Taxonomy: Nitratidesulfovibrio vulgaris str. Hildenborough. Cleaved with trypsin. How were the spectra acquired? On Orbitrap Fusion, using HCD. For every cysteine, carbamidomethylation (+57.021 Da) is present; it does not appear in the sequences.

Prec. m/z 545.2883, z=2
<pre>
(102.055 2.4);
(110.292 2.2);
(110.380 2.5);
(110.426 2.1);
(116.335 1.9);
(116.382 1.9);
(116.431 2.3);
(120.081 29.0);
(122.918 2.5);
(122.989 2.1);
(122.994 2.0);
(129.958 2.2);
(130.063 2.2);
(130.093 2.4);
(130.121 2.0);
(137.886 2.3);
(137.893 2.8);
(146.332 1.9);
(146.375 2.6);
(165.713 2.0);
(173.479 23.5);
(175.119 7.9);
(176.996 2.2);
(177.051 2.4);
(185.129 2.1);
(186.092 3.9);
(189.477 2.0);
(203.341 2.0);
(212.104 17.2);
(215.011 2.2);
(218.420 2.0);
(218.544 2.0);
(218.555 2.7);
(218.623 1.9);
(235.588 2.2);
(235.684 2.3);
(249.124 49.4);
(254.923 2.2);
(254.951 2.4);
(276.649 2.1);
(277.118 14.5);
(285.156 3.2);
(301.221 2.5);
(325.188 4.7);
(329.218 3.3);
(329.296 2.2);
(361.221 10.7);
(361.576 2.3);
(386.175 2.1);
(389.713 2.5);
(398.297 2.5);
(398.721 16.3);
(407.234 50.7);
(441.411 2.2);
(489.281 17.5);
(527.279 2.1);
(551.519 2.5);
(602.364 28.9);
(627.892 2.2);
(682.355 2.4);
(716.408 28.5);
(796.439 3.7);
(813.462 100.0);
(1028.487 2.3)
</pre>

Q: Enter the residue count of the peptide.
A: Its length is 9 residues.

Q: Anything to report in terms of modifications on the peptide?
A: No, there is none to report.

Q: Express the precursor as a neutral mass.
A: 1088.562 Da. Working: subtract the proton mass 1.00728 from the m/z, then multiply by 2.

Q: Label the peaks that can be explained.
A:
102.055 imm E
120.081 imm F
175.119 y1
212.104 internal-PN
249.124 a2
277.118 b2
325.188 internal-PNL
361.221 y3
398.721 y7-NH3++
407.234 y7++
489.281 y4
602.364 y5
716.408 y6
796.439 y7-NH3
813.462 y7

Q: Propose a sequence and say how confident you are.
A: FEPNLQSVR
Confidence: 99%

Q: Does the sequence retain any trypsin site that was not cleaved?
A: No, none.

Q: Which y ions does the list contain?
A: y1, y3, y4, y5, y6 and y7.

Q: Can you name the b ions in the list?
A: b2.

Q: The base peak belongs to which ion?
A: The signal at m/z 813.462 corresponds to y7, namely the last 7 residues (PNLQSVR), charge 1+.